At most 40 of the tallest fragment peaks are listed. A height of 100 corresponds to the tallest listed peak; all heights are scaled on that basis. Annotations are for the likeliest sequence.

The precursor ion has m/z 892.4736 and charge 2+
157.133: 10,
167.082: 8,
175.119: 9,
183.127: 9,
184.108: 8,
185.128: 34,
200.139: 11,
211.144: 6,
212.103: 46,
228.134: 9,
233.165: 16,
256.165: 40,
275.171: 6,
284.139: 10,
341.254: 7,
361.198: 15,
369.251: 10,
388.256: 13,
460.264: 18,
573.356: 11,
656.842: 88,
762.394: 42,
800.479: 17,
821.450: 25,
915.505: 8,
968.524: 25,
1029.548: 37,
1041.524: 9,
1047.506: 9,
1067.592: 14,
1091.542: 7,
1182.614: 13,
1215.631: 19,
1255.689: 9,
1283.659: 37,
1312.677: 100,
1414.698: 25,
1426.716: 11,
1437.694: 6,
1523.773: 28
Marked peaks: y10 = 1312.677 | y10 2+ = 656.842 | internal PN = 212.103 | y12 2+ = 762.394 | y8 = 1029.548 | y12 = 1523.773 | y9 = 1215.631 | y3 = 460.264 | y6 = 800.479 | a2 = 233.165 | y2 = 361.198 | internal NL-CO = 200.139 | y11 = 1426.716 | y4 = 573.356 | internal PW = 284.139 | internal NL = 228.134 | y1 = 175.119 | internal PN-CO = 184.108 | y7 = 915.505 | internal LP = 211.144
Putative IDs:
  FLPNPWNDNLIVWR (strong, 90%)
Molecular formula: C86H122N22O20 | Mass error: +6.8 ppm | Intensity explained: 62% | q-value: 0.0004 | Precursor neutral mass: 1782.933 Da | Stretches of unproven order: F1-L2, N9-L10
Apparently also in the isolation window: ALALMTDVFGNYVIQK (2+), giving b2 = 185.128 | b3 = 256.165 | y2 = 275.171 | b4 = 369.251 | y3 = 388.256 | y7 = 821.450 | y8 = 968.524 | y9 = 1067.592 | y10 = 1182.614 | y11 = 1283.659 | y12 = 1414.698

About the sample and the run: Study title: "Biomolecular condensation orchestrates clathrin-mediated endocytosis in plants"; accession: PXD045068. Sample: Arabidopsis thaliana. Sample details: strain: PSB-D; material: cell suspension culture. Proteolysis was carried out with trypsin. The mass spectrometer was Q Exactive.